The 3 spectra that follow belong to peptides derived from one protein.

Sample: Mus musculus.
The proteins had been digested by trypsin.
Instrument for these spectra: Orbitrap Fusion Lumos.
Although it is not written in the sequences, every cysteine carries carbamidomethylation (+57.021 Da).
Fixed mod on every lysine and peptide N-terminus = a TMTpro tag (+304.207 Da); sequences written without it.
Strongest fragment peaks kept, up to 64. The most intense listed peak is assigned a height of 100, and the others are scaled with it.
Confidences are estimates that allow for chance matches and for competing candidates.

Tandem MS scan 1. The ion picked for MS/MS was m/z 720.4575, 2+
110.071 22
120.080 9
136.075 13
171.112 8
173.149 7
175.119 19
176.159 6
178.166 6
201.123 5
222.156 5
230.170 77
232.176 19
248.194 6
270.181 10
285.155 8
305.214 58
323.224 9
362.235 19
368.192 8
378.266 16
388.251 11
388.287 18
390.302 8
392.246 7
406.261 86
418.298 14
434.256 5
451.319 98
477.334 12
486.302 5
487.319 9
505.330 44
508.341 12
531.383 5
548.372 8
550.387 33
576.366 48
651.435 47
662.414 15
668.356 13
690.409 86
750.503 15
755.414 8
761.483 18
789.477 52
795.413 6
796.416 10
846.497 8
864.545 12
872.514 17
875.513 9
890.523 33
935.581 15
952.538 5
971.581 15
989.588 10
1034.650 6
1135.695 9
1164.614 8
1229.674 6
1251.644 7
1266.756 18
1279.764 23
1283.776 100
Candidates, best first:
#1 TVANVTVK, 0.99
Peak annotations:
451.319: y1
550.387: y2
651.435: y3
750.503: y4
864.545: y5
935.581: y6
1034.650: y7
406.261: b1
505.330: b2
576.366: b3
690.409: b4
789.477: b5
890.523: b6
989.588: b7
487.319: b2-H2O
872.514: b6-H2O
971.581: b7-H2O
378.266: a1
477.334: a2
548.372: a3
662.414: a4
761.483: a5
171.112: int. VA
201.123: int. VT
285.155: int. VAN
305.214: intact tag

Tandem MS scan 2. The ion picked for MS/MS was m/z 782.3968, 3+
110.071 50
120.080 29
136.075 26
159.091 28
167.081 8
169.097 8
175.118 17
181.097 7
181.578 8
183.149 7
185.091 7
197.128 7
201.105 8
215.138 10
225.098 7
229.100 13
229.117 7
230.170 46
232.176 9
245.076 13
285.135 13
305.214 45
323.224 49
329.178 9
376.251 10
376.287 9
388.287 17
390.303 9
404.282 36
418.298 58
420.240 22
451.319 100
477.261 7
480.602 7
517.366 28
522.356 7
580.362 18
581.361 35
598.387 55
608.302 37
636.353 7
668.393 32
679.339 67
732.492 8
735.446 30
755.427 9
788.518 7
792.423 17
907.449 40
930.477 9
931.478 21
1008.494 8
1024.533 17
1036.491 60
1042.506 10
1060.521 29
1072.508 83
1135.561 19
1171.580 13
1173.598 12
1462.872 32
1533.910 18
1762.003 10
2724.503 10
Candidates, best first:
#1 DGMALDEVWDSSHFK, 0.99
Peak annotations:
451.319: y1
598.387: y2
735.446: y3
1024.533: y6
420.240: b1
477.261: b2
608.302: b3
679.339: b4
792.423: b5
907.449: b6
1036.491: b7
1135.561: b8
581.361: y2-NH3
1008.494: a7
225.098: int. SH
229.117: int. LD
245.076: int. DE
285.135: int. HF
110.071: Imm-H
120.080: Imm-F
159.091: Imm-W
305.214: intact tag

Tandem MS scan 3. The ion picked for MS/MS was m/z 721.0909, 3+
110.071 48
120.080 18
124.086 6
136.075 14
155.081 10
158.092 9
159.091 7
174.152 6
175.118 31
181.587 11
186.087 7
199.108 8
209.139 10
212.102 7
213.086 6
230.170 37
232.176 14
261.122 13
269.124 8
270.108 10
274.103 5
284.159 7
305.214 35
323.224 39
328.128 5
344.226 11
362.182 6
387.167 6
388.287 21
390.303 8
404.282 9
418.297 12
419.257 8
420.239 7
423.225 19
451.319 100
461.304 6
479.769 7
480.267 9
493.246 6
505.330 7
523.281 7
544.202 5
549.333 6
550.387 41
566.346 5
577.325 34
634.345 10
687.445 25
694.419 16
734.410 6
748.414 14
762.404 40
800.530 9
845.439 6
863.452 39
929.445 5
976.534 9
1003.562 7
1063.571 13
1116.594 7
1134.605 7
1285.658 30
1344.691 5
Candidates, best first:
#1 NSAGQTLSAVQLHVK, 0.99
Peak annotations:
451.319: y1
550.387: y2
687.445: y3
344.226: y3^2
800.530: y4
419.257: b1
577.325: b3
634.345: b4
762.404: b5
863.452: b6
976.534: b7
1063.571: b8
1134.605: b9
845.439: b6-H2O
1116.594: b9-H2O
549.333: a3
734.410: a5
158.092: int. GQ-CO
186.087: int. GQ
110.071: Imm-H
305.214: intact tag

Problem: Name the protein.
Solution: Obscurin-like protein 1 (Obsl1, D3YYU8).